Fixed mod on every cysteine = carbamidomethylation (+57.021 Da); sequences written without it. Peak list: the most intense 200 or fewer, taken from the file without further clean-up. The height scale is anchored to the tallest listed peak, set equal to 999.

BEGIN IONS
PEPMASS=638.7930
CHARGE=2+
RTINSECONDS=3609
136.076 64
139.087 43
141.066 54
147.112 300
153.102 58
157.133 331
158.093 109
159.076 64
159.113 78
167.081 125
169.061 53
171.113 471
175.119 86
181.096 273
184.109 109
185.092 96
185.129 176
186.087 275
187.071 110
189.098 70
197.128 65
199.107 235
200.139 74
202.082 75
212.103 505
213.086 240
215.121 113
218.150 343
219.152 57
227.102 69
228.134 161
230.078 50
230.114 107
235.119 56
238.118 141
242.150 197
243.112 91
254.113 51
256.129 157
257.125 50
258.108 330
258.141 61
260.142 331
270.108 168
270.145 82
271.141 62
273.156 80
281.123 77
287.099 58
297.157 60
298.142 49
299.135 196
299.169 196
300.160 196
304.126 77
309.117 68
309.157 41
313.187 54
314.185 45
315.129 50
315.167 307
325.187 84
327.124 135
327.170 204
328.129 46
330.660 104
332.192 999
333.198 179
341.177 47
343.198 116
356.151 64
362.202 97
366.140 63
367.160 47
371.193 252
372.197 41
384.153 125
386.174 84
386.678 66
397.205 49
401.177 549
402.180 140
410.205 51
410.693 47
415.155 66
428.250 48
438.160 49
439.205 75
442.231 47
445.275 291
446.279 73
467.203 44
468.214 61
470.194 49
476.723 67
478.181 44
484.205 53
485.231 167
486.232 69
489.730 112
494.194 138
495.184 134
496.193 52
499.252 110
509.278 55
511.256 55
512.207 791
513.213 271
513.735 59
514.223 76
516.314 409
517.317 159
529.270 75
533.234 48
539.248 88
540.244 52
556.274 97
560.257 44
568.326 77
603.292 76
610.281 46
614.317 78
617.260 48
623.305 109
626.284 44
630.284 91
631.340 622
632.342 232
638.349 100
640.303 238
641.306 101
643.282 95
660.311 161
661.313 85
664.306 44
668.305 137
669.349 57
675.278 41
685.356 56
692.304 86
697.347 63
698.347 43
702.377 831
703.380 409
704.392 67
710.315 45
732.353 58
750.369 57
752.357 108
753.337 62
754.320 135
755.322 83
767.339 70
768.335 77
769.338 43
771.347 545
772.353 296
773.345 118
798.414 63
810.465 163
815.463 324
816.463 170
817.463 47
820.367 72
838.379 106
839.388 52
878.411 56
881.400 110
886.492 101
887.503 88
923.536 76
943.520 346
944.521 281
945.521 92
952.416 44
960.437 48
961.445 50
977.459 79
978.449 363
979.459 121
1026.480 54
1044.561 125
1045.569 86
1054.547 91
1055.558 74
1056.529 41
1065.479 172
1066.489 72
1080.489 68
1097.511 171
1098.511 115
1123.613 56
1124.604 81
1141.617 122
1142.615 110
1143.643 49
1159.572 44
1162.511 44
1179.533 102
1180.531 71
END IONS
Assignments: 147.112 [y1], 362.202 [y3], 509.278 [y4], 623.305 [y5], 752.357 [y6], 881.400 [y7], 978.449 [y8], 489.730 [y8++], 1065.479 [y9], 1179.533 [y10], 212.103 [b2], 299.135 [b3], 258.141 [y2-NH3], 960.437 [y8-H2O], 1162.511 [y10-NH3], 281.123 [b3-H2O], 184.109 [a2], 271.141 [a3], 630.284 [parent-NH3++], 961.445 [y8-H2O 13C], 979.459 [y8 13C], 1066.489 [y9 13C], 1180.531 [y10 13C]
Possible peptides:
#1 PNSPEENFSQK (0.90)
PTMs: none
Elemental formula: C54H81N15O21
Theoretical neutral mass: 1275.5731 Da
Precursor mass error: -1.3 ppm
Matched intensity: 12%
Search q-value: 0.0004
Protein match: Large ribosomal subunit protein uL4 (rplD, Q1LI38)
Location: 90-100
Organism: Cupriavidus metallidurans
Specificity: one end was not made by the enzyme

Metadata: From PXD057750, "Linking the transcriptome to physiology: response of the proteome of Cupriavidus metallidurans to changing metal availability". Sampled organism(s): Cupriavidus metallidurans CH34. Experimental condition: medium: Tris-buffered mineral salt medium with sodium gluconate. Digest: trypsin. Instrument = Orbitrap Exploris 480; fragmentation = HCD.